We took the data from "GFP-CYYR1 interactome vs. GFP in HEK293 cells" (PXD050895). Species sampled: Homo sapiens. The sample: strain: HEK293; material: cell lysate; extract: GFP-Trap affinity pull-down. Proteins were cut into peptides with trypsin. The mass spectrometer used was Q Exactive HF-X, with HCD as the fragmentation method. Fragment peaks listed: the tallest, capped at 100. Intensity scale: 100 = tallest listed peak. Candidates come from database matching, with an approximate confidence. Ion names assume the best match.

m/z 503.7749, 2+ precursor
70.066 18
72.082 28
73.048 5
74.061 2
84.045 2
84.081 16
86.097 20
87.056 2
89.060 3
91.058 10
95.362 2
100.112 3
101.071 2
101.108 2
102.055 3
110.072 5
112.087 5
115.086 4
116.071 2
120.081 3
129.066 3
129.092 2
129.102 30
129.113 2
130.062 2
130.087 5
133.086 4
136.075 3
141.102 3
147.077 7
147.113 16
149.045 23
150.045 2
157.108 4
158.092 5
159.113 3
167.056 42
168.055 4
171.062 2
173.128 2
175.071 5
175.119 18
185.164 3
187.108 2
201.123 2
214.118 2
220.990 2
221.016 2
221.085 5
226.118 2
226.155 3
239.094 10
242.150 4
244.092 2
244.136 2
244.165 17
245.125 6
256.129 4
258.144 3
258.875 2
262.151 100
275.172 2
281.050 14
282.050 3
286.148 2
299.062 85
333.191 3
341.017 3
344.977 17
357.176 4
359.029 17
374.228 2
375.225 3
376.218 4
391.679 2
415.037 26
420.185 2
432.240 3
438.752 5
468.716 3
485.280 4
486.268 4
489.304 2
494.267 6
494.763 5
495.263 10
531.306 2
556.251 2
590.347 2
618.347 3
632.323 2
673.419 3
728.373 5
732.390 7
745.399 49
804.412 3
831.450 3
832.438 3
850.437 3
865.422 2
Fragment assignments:
y1+ +R 175.119
y2+ +S 262.151
y7+ 850.437
b3+ +RFQ 432.240
b4+ +V 531.306
b6+ +VD 745.399
b7+ +S 832.438
y1-H2O+ 157.108
y1-NH3+ 158.092
y2-H2O+ 244.136
y2-NH3+ 245.125
b6-NH3+ 728.373
a1+ 129.113
precursor-H2O++ 494.763
precursor-NH3++ 495.263
imm. V 72.082
imm. Q-NH3 84.045
imm. Q 101.071
imm. R-NH3 112.087
imm. F 120.081
Likeliest peptide: RFQVVDSR
Confidence: high, 95%
Modified residues: none
Formula: C43H71N15O13
Calculated monoisotopic mass: 1005.5356 Da
Measured neutral mass: 1005.535 Da